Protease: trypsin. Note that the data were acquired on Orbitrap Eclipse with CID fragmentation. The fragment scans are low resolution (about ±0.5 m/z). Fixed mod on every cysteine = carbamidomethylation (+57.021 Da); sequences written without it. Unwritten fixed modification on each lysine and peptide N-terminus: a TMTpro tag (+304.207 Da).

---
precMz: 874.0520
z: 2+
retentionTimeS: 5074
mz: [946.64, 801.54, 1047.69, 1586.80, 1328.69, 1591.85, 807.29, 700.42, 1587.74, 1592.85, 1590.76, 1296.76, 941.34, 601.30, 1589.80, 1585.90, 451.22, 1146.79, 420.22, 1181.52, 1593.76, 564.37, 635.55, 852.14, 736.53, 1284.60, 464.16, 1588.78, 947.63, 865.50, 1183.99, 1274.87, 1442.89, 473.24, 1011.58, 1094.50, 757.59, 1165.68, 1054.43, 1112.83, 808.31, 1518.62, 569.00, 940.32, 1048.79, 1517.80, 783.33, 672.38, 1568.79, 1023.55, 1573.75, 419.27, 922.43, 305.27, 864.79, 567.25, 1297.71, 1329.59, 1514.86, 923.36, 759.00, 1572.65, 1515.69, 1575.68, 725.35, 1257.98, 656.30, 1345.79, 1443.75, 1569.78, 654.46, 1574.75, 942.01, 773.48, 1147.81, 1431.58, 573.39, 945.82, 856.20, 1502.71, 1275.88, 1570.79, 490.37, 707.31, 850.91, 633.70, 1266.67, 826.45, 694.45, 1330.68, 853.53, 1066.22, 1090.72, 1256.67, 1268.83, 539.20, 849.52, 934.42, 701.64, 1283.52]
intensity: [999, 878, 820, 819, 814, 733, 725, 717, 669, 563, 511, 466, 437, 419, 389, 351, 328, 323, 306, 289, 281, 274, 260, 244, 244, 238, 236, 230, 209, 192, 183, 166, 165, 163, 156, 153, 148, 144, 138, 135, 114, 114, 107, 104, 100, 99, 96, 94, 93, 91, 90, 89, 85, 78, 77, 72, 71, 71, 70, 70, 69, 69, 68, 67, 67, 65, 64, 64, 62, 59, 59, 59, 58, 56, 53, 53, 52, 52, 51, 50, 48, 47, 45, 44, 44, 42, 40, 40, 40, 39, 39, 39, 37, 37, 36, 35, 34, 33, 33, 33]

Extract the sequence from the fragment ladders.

Converting the precursor at m/z 874.0520 (2+) to neutral mass gives 1746.089 Da.

y-ion series, C-terminus onward, starting at 19.018 (water plus a proton):
y1 451.22: +432.20 = K(+304.21)
y2 564.37: +113.15 = L/I
y3 635.55: +71.18 = A
y4 736.53: +100.98 = T
y5 849.52: +112.99 = L/I
y6 946.64: +97.12 = P
y7 1047.69: +101.05 = T
y8 1146.79: +99.10 = V
y9 1274.87: +128.08 = Q
y10 1345.79: +70.92 = A
Last y -> MH+ (whole peptide): 401.31 = P with the terminal +304.21

b ladder from the N-terminus, baseline proton = 1.007:
b2 473.24: +472.23 = possibly A + P, after taking off the terminal +304.21 (order not shown)
b3 601.30: +128.06 = Q
b4 700.42: +99.12 = V
b5 801.54: +101.12 = T
b7 1011.58: +210.04 = possibly L/I + P (order not shown)
b? 1296.76: +285.18 = possibly E + R, or V + W (order not shown)
From the last b ion to the whole peptide (MH+, less water): 432.33 = K(+304.21)

Record: peptide PAQVTPLTALK, matched; mass 1746.090 Da, calculated. The masses do not tell L from I, so that choice is not read from the ladders.

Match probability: 99%
Fragment assignments: 451.22 y1, 564.37 y2, 635.55 y3, 736.53 y4, 849.52 y5, 946.64 y6, 1047.69 y7, 1146.79 y8, 1274.87 y9, 1345.79 y10, 473.24 b2, 601.30 b3, 700.42 b4, 801.54 b5, 1011.58 b7, 1296.76 b10, 1165.68 b9-H2O, 573.39 a3, 672.38 a4, 773.48 a5, 1268.83 a10, 947.63 y6 13C, 1048.79 y7 13C, 1147.81 y8 13C, 1275.88 y9 13C, 1297.71 b10 13C